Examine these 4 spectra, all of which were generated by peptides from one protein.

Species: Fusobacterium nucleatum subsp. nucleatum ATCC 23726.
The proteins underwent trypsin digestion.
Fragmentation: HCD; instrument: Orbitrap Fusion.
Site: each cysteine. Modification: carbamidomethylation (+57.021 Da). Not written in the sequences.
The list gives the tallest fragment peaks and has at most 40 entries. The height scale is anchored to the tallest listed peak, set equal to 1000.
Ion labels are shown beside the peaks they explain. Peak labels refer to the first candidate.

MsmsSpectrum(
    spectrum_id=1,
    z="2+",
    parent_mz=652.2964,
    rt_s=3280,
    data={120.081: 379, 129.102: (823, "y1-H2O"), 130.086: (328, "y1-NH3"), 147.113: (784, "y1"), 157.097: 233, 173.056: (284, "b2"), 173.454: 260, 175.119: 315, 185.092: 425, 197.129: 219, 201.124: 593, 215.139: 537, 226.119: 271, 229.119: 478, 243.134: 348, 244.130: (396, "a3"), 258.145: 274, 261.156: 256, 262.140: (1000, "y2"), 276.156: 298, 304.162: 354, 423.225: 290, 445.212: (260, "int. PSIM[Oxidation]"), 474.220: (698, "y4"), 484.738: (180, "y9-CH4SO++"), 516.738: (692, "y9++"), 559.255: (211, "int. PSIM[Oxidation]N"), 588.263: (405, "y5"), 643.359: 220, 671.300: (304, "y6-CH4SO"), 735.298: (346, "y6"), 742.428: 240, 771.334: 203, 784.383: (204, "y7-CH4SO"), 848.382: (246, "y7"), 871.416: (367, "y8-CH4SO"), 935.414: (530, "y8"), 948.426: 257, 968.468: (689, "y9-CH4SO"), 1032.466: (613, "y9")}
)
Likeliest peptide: DGVPSIM[Oxidation]NPDDK
Probability correct: 0.99
Next best: none found

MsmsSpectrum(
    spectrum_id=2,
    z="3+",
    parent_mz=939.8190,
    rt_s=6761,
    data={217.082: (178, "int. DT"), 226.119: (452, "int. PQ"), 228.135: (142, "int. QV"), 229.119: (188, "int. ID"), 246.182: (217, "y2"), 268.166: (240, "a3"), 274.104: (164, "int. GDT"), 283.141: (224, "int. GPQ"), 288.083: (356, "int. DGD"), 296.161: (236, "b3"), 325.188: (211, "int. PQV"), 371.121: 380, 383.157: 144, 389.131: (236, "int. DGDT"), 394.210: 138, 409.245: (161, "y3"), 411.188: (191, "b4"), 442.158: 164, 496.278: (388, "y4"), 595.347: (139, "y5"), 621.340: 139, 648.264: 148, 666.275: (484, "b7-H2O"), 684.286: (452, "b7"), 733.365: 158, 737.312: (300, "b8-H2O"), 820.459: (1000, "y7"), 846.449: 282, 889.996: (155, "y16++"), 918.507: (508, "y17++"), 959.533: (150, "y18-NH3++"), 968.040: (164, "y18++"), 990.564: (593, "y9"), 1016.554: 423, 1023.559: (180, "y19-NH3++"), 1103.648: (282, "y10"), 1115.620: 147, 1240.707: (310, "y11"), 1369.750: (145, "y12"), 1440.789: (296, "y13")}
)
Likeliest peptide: [Gln->pyro-Glu]-QAIDGDTAQVGPQIAEHLGLPQVSYVK
Probability correct: 0.99
Next best: none found

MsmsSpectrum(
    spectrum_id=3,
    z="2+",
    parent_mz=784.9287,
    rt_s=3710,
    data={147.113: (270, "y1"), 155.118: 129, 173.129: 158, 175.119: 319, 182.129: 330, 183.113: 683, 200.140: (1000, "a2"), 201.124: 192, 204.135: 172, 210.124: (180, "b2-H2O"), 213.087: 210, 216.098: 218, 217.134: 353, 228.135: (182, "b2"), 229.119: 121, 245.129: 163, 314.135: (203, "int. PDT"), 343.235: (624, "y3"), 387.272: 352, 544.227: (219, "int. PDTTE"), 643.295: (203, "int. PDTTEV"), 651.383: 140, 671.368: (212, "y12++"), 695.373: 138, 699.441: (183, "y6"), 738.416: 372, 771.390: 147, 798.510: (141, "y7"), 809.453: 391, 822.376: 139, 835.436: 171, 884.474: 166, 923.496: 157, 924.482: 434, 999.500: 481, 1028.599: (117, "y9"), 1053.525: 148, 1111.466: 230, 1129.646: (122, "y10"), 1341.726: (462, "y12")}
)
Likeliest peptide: QVPDTTEVKIDPVK
Probability correct: 0.99
Next best: none found

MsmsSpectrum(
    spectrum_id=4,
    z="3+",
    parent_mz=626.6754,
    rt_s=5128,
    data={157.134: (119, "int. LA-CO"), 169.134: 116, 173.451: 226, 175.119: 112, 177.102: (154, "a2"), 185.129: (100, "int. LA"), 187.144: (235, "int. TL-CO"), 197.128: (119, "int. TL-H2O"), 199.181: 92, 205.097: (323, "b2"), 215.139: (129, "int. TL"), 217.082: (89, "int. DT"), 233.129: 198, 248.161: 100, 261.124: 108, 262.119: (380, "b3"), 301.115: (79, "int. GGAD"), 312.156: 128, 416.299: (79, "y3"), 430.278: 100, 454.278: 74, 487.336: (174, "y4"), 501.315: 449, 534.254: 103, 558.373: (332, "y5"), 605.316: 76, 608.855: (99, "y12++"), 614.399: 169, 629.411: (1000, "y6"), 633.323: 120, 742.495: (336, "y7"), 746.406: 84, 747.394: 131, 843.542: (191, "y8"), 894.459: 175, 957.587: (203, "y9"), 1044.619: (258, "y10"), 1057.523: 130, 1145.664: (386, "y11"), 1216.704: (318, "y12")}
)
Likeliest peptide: FGGADTLATSNTIAAAIRK
Probability correct: 0.99
Next best: none found

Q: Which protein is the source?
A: Electron transfer flavoprotein domain protein (etfB, D5RDU8).

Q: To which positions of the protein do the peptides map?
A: QVPDTTEVKIDPVK (9-22), DGVPSIMNPDDK (28-39), FGGADTLATSNTIAAAIRK (89-107), QAIDGDTAQVGPQIAEHLGLPQVSYVK (119-145).

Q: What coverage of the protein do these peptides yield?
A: 27%, that is 72 of 262 residues.